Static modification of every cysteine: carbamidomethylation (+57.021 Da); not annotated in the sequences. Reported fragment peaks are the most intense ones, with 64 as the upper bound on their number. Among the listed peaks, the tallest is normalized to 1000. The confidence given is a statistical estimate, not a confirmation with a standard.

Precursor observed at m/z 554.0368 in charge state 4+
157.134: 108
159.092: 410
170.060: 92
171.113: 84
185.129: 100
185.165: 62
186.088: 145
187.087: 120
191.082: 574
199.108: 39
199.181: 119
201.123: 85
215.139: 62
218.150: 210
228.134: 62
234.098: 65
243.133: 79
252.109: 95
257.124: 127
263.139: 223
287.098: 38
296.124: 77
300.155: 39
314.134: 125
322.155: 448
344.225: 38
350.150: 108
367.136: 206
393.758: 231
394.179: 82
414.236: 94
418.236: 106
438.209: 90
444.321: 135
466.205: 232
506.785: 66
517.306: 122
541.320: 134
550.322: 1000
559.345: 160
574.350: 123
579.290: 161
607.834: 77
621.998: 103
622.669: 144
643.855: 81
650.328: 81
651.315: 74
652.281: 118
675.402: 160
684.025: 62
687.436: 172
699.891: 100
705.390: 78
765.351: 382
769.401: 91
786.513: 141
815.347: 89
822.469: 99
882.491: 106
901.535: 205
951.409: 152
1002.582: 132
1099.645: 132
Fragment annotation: 218.150 -> y2 +AK; 444.321 -> y4 +LL; 559.345 -> y5 +D; 687.436 -> y6 +K; 344.225 -> y6²⁺; 786.513 -> y7 +V; 393.758 -> y7²⁺; 901.535 -> y8 +D; 1002.582 -> y9 +T; 1099.645 -> y10 +P; 550.322 -> y10²⁺; 607.834 -> y11²⁺ +D; 699.891 -> y13²⁺ +LA; 621.998 -> y18³⁺; 684.025 -> y19³⁺ +W; 350.150 -> b2 +YW; 815.347 -> b7; 201.123 -> y2-NH3; 541.320 -> y10-H2O²⁺; 322.155 -> a2; 157.134 -> int LA-CO; 171.113 -> int PT-CO; 185.129 -> int LA; 199.108 -> int PT; 252.109 -> int GGH; 296.124 -> int DPT-H2O; 300.155 -> int LAD; 314.134 -> int DPT; 367.136 -> int GGHD; 159.092 -> immonium W
Peptide: YWGGHDVLADPTDVKDLLAK
Posterior probability: 0.99
Modified residues: none; Formula: C101H153N25O31; Mass error: +0.7 ppm; Explained intensity: 53%; Backbone bonds with an ion: 12 of 19; Cleavage: one end was not made by the enzyme; Order not shown by the fragments: G3-V7, L8-A9, A19-K20

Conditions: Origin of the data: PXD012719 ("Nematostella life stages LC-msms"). Taxonomy: Nematostella vectensis. Proteins were subjected to digestion with trypsin. Instrument = Q Exactive; fragmentation = HCD.